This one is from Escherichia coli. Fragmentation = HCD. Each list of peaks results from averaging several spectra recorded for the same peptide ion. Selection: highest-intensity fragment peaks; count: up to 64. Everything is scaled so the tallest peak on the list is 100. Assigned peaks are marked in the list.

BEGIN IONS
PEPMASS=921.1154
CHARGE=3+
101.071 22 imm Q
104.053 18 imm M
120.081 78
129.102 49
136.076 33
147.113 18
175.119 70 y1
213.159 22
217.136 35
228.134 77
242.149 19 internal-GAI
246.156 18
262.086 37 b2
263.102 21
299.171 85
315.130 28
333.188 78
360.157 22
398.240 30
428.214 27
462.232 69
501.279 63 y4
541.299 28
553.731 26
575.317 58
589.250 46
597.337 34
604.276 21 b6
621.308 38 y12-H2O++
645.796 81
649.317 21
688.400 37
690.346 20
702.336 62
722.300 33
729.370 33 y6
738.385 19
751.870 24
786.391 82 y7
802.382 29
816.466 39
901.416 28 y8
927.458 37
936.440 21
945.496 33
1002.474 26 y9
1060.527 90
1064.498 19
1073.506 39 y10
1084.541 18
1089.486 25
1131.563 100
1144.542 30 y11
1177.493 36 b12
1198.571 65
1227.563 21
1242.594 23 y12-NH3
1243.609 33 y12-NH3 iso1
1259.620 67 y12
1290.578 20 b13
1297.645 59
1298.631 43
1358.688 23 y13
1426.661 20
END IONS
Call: N(+15.99)MITGAAQMDGAILVV(+15.99)AATDGPMPQTR
Match probability: 99%
Elemental formula: C114H193N33O40S3